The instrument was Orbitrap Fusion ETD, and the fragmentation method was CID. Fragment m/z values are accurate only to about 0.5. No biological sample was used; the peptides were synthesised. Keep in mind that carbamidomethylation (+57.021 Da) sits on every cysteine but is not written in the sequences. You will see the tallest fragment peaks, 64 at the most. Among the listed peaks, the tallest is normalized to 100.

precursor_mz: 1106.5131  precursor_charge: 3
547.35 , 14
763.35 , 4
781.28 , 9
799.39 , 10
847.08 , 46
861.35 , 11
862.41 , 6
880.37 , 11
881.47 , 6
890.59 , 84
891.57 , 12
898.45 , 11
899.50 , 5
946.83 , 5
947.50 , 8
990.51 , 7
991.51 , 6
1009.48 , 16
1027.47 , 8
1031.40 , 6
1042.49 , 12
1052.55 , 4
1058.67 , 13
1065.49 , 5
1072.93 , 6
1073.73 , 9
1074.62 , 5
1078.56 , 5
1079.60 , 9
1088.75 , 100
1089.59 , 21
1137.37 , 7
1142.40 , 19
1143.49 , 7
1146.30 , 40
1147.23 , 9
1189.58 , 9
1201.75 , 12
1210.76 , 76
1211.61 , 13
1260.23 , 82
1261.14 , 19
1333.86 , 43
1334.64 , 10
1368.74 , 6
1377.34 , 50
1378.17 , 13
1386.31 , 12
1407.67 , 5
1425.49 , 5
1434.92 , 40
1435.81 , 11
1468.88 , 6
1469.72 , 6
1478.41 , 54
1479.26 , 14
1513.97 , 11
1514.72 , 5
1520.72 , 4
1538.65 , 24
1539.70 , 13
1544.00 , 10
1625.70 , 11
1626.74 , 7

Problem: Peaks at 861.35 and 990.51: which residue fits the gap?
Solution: gap=129.16; residue=glutamate (E); residue mass=129.04

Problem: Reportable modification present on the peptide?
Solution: No reportable modification.

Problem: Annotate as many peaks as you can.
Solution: 1088.75 = y19²⁺, 890.59 = y16²⁺, 1260.23 = y22²⁺, 1210.76 = y21²⁺, 1478.41 = y26²⁺, 1377.34 = y24²⁺, 847.08 = y15²⁺, 1333.86 = y23²⁺, 1146.30 = y20²⁺, 1434.92 = y25²⁺, 1538.65 = b14, 1142.40 = b11, 1009.48 = b10-H2O or y27³⁺, 547.35 = y5, 1058.67 = y28³⁺, 1539.70 = b14 M+1, 1386.31 = b25²⁺, 1201.75 = y21-H2O²⁺, 898.45 = b9, 880.37 = b9-H2O, 861.35 = y8, 1513.97 = y27²⁺, 1625.70 = b15, 1544.00 = b28²⁺, 799.39 = b8, 1189.58 = y11, 1079.60 = y19-H2O²⁺, 781.28 = b8-H2O, 1027.47 = b10, 990.51 = y9, 1143.49 = b11 M+1, 1626.74 = b15 M+1, 881.47 = b9-H2O M+1, 862.41 = y8 M+1, 1407.67 = b13-H2O, 899.50 = b9 M+1, 1425.49 = b13, 946.83 = y17²⁺, 1520.72 = b14-H2O

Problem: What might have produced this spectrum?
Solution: GSFASDSFVEDPWLSPKYDAQESQVSLDGR (confidence 99%)

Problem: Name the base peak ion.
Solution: The ion y19²⁺ accounts for m/z 1088.75: the last 19 residues (PWLSPKYDAQESQVSLDGR), charge 2+.

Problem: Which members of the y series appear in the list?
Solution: y5, y8, y9, y11, y15, y16, y17, y19, y20, y21, y22, y23, y24, y25, y26, y27 and y28.